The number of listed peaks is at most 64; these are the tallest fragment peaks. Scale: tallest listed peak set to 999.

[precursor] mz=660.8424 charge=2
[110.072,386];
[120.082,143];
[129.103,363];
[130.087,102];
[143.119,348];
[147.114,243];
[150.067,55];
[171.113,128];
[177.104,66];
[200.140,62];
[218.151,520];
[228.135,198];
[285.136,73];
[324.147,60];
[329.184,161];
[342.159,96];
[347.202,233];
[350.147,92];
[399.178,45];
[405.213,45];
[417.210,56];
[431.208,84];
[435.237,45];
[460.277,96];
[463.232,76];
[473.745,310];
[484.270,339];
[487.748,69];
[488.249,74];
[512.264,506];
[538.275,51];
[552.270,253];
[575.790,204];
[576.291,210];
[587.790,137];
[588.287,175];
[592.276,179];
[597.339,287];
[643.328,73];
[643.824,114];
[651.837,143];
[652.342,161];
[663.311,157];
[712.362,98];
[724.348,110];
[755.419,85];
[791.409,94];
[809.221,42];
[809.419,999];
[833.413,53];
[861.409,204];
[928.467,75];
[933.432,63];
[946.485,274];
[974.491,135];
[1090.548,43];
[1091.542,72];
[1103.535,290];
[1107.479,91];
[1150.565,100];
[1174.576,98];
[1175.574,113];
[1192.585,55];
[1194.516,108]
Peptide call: GIGFHPDHLEAK, secure, 99%
Mods: none
Formula: C60H89N17O17
Calculated mass: 1319.6622 Da
Error: +6.1 ppm
Share of listed intensity explained: 87%
Bonds covered: 10 of 11
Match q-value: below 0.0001
Protein: Tetratricopeptide repeat protein (C3Y92_10360, A0A4P6HLN1)
Position in protein: 44-55
Observed mass: 1319.670 Da
Stretches of unproven order: G1-I2
Peak identities: 110.072 = immonium H | 120.082 = immonium F | 129.103 = y1-H2O | 130.087 = y1-NH3 | 143.119 = a2 | 147.114 = y1 | 171.113 = b2 | 200.140 = a3 | 218.151 = y2 | 228.135 = b3 | 285.136 = internal FH | 329.184 = y3-H2O | 342.159 = internal GFH | 350.147 = internal HPD | 405.213 = y7^2 | 431.208 = b8^2 | 460.277 = y4 | 463.232 = internal PDHL | 473.745 = y8^2 | 484.270 = a5 | 487.748 = b9^2 | 488.249 = b9^2 isotope | 512.264 = b5 | 538.275 = y9-H2O^2 | 552.270 = b10^2 | 575.790 = y10^2 | 576.291 = y10^2 isotope | 587.790 = b11^2 | 588.287 = b11^2 isotope | 592.276 = internal PDHLE | 597.339 = y5 | 651.837 = parent-H2O^2 | 652.342 = parent-H2O^2 isotope | 663.311 = internal PDHLEA | 712.362 = y6 | 724.348 = b7 | 791.409 = y7-H2O | 809.419 = y7 | 833.413 = a8 | 861.409 = b8 | 928.467 = y8-H2O | 946.485 = y8 | 974.491 = b9 | 1103.535 = b10 | 1150.565 = y10 | 1174.576 = b11 | 1175.574 = b11 isotope

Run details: Conditions of this sample: material: cells; genotype: wild type; treatment: electron donor: ethanol; dose: 20 mM; medium: sulfate basal medium with cobalt and vitamin B12; time: mid-exponential phase. Digestion was done with trypsin. Note that the data were acquired on Orbitrap Exploris 480 with HCD fragmentation.